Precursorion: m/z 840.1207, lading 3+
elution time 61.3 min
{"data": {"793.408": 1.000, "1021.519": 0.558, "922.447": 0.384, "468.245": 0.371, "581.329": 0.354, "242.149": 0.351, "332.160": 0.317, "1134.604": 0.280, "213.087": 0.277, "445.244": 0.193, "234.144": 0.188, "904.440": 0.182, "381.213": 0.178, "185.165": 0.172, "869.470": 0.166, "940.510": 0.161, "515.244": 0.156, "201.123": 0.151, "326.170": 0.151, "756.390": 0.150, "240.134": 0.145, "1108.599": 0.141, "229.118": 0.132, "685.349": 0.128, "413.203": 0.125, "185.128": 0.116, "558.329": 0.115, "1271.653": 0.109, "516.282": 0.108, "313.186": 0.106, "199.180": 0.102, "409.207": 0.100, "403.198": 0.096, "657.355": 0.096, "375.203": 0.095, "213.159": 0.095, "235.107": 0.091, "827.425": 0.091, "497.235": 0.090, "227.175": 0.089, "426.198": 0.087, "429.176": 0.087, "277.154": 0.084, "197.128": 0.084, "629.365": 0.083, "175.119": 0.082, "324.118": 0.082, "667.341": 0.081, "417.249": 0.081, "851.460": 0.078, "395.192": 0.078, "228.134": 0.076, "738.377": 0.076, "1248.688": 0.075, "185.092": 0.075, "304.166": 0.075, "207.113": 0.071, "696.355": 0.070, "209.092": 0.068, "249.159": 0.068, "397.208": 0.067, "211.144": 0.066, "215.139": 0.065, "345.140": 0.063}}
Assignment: GIAASDGIAIAPAYLLVEPDLSFSK, probability 99%
Modified residues: none
Formula: C116H184N26O36
Monoisotopic mass: 2517.3367 Da
Precursor mass error: +1.4 ppm
Bonds covered: 18 of 24
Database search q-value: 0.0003
Ion assignments:
y2 234.14
y3 381.21
y4 468.25
y5 581.33
y6 696.36
y7 793.41
y7++ 397.21
y8 922.45
y9 1021.52
y10 1134.60
b3 242.15
b4 313.19
b6 515.24
b8 685.35
b9 756.39
b10 869.47
b11 940.51
b13 1108.60
b14 1271.65
y8-H2O 904.44
b6-H2O 497.24
b8-H2O 667.34
b9-H2O 738.38
b10-H2O 851.46
a8 657.36
internal-PD-CO 185.09
internal-IA 185.13
internal-LV-CO 185.17
internal-LL-CO 199.18
internal-LS 201.12
internal-AY-CO 207.11
internal-PD 213.09
internal-LV 213.16
internal-LL 227.18
internal-VE 229.12
internal-AY 235.11
internal-APA 240.13
internal-YL-CO 249.16
internal-YL 277.15
internal-VEP 326.17
internal-PAY 332.16
internal-AASD 345.14
internal-APAY 403.20
internal-PDLS 413.20
internal-PAYL 445.24
internal-PAYLL 558.33

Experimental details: Protein cleavage by trypsin. Measured on Q Exactive (HCD).